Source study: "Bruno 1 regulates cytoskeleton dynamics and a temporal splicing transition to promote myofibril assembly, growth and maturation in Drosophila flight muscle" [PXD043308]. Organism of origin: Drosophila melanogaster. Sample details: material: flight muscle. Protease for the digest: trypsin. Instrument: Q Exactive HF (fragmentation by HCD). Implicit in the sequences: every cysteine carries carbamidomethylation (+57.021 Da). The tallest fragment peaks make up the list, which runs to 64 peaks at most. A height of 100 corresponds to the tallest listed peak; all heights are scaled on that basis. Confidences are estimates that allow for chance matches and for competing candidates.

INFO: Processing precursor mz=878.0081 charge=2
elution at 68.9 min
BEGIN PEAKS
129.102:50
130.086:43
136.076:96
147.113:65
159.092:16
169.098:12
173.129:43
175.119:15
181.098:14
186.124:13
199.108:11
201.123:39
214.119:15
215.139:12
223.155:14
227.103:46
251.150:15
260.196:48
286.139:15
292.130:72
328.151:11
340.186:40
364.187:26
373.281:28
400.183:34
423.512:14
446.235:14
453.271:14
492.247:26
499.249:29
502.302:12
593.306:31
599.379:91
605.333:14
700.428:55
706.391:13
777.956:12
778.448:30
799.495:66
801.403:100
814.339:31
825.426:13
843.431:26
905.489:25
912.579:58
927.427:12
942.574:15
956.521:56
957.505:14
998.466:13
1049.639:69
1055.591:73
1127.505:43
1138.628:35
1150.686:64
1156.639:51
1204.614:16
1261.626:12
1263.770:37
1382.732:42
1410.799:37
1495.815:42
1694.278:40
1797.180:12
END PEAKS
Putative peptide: SLYQLTHLVTPELIK (confident, 99%)
Theoretical neutral mass: 1753.9978 Da | Mass error: +2.2 ppm | Cleavages seen: 12 of 14 | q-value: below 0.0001 | Organism: Drosophila melanogaster | Residues the ladder does not order: S1-L2, P11-E12
Assigned peaks: 129.102 is y1-H2O+ | 130.086 is y1-NH3+ | 136.076 is Imm-Y | 147.113 is y1+ | 173.129 is a2+ | 181.098 is int(TP-H2O) | 199.108 is int(TP) | 201.123 is b2+ | 215.139 is int(LT) | 223.155 is int(HL-CO) | 227.103 is int(PE) | 251.150 is int(HL) | 260.196 is y2+ | 292.130 is int(YQ) | 328.151 is int(TPE) | 340.186 is int(PEL) | 364.187 is b3+ | 373.281 is y3+ | 453.271 is int(PELI) | 492.247 is b4+ | 599.379 is y5+ | 605.333 is b5+ | 700.428 is y6+ | 777.956 is y13++ | 799.495 is y7+ | 825.426 is b7-H2O+ | 843.431 is b7+ | 912.579 is y8+ | 956.521 is b8+ | 1049.639 is y9+ | 1055.591 is b9+ | 1138.628 is b10-H2O+ | 1150.686 is y10+ | 1156.639 is b10+ | 1263.770 is y11+ | 1382.732 is b12+ | 1495.815 is b13+